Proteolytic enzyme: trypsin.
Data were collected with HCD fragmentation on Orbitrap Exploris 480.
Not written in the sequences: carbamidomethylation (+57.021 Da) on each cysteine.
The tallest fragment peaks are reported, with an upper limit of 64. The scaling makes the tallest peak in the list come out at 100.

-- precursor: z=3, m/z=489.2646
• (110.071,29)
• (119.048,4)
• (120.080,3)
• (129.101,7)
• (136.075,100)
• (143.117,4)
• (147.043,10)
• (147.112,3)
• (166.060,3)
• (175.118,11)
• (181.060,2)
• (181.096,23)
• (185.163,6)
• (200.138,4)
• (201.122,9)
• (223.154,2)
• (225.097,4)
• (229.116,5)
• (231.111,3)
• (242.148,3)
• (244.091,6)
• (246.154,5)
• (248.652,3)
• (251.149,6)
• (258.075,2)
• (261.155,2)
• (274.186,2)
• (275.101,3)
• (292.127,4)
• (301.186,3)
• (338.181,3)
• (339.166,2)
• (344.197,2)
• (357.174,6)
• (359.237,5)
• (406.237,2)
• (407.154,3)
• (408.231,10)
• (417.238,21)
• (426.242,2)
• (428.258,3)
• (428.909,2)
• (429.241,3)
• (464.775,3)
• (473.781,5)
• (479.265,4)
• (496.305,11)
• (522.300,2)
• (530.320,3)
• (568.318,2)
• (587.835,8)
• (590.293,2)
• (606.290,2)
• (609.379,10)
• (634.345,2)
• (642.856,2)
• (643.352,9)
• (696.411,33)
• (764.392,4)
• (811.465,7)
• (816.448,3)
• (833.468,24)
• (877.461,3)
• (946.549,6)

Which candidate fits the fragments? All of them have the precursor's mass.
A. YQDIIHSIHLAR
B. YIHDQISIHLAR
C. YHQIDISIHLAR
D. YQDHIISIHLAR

Chosen: A (YQDIIHSIHLAR). Matching b and y ions: 14 for A, 7 for B, 7 for C and 11 for D.

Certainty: confident, 99%
Peaks accounted for: 110.071 -> immonium H, 136.075 -> immonium Y, 175.118 -> y1, 201.122 -> internal SI, 223.154 -> internal IH-CO, 225.097 -> internal HS, 229.116 -> internal DI, 244.091 -> internal QD, 246.154 -> y2, 248.652 -> y4²⁺, 251.149 -> internal IH, 275.101 -> b2-NH3, 292.127 -> b2, 338.181 -> internal IHS, 357.174 -> internal QDI, 359.237 -> y3, 407.154 -> b3, 408.231 -> y7-H2O²⁺, 417.238 -> y7²⁺, 464.775 -> y8-H2O²⁺, 473.781 -> y8²⁺, 479.265 -> y4-NH3, 530.320 -> y9²⁺, 587.835 -> y10²⁺, 609.379 -> y5, 642.856 -> y11-H2O²⁺, 643.352 -> y11-NH3²⁺, 696.411 -> y6, 816.448 -> y7-NH3, 833.468 -> y7, 946.549 -> y8